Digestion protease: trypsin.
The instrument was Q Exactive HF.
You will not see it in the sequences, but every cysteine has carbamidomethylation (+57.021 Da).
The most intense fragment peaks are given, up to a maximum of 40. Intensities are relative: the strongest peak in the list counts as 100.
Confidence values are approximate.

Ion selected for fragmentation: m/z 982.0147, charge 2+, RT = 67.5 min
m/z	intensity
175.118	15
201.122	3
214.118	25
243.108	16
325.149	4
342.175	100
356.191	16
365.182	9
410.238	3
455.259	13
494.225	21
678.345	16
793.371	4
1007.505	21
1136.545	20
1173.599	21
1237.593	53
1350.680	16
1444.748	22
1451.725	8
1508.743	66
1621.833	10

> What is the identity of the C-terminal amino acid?
K = lysine.

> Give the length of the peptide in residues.
The peptide is 18 residues long.

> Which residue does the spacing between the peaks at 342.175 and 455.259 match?
They sit 113.084 apart, and that matches leucine or isoleucine (L/I) (residue mass 113.084).

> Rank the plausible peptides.
VNQIGTITETLDAIEM(+15.99)AK (prob. 0.90)

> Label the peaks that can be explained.
201.122 y2-NH3, 214.118 b2, 243.108 int NQ, 325.149 b3-NH3, 342.175 b3, 356.191 int NQI, 365.182 y3, 455.259 b4, 494.225 y4, 678.345 y6, 793.371 y7, 1007.505 y9, 1136.545 y10, 1173.599 y11-CH4SO, 1237.593 y11, 1350.680 y12, 1444.748 y14-CH4SO, 1451.725 y13, 1508.743 y14, 1621.833 y15

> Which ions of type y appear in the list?
y3, y4, y6, y7, y9, y10, y11, y12, y13, y14 and y15.

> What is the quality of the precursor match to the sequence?
The m/z should be 982.0063 in theory, so the error is +8.6 ppm.

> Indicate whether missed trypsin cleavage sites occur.
No site was missed.

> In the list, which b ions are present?
b2, b3 and b4.